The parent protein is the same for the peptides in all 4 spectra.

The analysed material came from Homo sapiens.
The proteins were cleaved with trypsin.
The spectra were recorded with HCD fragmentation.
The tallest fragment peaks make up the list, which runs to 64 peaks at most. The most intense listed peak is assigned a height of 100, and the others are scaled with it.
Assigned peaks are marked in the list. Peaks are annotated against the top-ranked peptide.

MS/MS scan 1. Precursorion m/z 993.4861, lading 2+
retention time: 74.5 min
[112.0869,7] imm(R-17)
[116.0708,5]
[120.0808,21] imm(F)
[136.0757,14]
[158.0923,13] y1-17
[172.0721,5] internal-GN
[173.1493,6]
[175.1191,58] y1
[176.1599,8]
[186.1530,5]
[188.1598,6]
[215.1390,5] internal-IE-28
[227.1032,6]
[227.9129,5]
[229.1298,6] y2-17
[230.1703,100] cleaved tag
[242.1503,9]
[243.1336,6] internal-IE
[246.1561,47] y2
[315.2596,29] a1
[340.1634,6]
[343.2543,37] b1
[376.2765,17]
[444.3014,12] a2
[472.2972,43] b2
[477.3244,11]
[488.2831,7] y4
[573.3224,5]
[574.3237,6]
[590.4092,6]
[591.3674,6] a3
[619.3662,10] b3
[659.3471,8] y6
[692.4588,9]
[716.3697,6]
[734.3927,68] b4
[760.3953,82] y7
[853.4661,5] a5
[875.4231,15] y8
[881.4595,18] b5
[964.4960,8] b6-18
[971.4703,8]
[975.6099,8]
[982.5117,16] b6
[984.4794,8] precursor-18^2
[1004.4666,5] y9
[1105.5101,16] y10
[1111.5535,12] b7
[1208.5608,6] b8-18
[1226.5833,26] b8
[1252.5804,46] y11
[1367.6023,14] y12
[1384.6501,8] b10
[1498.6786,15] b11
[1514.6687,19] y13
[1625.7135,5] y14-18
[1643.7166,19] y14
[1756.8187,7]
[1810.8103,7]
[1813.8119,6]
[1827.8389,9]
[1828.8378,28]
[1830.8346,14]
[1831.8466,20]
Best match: [TMT6plex]-LEFDFTEDTGNIEAR (confident)

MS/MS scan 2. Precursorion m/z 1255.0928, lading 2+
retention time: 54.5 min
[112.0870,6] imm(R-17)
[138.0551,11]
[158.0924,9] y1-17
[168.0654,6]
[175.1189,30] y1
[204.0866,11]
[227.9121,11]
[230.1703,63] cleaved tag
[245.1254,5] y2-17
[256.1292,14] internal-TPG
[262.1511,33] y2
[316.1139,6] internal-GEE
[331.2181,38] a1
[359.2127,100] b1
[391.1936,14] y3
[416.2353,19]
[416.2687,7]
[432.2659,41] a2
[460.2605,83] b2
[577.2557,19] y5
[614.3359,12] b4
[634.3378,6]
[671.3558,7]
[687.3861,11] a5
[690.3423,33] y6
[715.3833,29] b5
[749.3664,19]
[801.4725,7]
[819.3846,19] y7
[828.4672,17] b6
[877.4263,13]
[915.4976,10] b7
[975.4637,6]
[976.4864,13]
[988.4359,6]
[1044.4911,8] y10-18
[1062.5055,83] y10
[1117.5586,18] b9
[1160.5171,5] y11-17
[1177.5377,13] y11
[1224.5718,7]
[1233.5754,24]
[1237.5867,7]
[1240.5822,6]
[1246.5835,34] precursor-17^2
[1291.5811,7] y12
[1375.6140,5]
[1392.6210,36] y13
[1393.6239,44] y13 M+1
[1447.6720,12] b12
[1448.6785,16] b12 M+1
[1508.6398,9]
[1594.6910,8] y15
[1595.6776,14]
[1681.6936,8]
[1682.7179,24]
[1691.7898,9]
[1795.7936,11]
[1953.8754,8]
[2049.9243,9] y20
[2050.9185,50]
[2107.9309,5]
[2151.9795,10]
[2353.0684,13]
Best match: [TMT6plex]-ETPGTLSSDTNDSGVELGEESR (confident)

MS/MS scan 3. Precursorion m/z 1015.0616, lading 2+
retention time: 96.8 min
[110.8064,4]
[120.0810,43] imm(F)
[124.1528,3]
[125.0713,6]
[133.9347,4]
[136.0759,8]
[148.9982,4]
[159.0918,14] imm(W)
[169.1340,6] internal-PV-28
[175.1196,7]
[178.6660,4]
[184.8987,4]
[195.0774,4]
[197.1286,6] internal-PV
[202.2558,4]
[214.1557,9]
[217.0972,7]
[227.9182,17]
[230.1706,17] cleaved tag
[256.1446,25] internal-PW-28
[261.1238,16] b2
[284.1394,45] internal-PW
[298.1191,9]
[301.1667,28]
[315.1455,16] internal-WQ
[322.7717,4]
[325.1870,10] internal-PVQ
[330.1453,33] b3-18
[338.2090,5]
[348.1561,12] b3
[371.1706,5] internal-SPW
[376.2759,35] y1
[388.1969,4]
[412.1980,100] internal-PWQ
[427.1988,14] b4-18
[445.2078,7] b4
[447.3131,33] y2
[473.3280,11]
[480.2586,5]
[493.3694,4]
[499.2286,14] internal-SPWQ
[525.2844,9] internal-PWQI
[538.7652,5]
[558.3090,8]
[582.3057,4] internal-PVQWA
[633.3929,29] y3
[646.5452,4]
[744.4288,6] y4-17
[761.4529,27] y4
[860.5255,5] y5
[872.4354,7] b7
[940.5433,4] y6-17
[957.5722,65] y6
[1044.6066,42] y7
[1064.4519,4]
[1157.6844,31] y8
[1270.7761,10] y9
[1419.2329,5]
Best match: [Acetyl]-AFSPWQILSPVQWAK[TMT6plex] (confident)

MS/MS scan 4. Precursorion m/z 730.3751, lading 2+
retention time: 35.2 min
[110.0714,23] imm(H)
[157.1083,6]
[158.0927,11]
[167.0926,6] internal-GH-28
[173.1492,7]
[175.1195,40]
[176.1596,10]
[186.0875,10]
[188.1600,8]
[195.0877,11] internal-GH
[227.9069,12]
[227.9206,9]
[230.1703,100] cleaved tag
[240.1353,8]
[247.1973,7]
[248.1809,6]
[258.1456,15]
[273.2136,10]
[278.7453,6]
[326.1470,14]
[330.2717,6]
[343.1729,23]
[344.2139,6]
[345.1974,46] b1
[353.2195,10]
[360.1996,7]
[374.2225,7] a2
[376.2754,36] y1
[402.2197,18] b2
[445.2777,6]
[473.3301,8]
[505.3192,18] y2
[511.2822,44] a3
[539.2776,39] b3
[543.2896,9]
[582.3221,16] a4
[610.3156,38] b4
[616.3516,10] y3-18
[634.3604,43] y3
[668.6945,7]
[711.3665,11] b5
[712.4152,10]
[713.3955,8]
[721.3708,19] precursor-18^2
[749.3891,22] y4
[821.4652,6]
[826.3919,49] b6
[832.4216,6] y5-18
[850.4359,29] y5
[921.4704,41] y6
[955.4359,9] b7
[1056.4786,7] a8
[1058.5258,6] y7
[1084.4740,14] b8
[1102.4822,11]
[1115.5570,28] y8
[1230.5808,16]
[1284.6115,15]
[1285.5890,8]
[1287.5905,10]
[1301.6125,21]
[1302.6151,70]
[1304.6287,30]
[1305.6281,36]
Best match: [TMT6plex]-DGHATDEEK[TMT6plex] (confident)

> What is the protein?
Transforming acidic coiled-coil-containing protein 1 (TACC1, O75410).

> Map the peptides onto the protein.
AFSPWQILSPVQWAK (2-16), ETPGTLSSDTNDSGVELGEESR (293-314), LEFDFTEDTGNIEAR (320-334), DGHATDEEK (500-508).

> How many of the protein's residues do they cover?
Covered: 61 of 805 residues = 8%.